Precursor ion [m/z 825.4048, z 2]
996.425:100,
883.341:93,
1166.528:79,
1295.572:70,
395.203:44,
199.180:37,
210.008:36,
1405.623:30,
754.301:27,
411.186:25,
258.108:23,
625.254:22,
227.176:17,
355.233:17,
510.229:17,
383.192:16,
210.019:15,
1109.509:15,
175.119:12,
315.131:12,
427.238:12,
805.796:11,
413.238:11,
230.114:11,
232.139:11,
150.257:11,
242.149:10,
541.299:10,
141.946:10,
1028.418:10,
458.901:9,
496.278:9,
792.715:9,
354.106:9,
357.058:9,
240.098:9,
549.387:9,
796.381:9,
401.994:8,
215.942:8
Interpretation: LLQEGLIEEDDYGR 99%
Molecular formula: C71H112N18O27
Precursor error: +0.4 ppm
Explained intensity: 75%
From protein: Putative transcriptional regulator PadR-like family protein (NCAV_1504, A0A2K5ASP8)
Protein positions: 62-75
Fragment matches:
175.119  y1
199.180  a2
227.176  b2
230.114  QE-CO internal
232.139  y2
240.098  QE-H2O internal
242.149  LQ internal
258.108  QE internal
315.131  QEG internal
355.233  b3
395.203  y3
413.238  EGLI internal
510.229  y4
541.299  b5
625.254  y5
754.301  y6
883.341  y7
996.425  y8
1109.509  y9
1166.528  y10
1295.572  y11
1405.623  y12-H2O

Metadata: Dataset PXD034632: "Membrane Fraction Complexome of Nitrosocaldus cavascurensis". Sampled organism(s): Candidatus Nitrosocaldus cavascurensis. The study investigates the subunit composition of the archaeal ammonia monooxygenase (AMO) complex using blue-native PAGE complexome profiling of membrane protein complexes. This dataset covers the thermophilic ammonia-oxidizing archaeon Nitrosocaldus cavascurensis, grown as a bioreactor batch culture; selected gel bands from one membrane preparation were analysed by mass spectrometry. Peptides were produced with trypsin as the protease. Source instrument: Q Exactive HF. These are deconvoluted peaks, so an ion of higher charge, the precursor included, can appear at its 1+ m/z.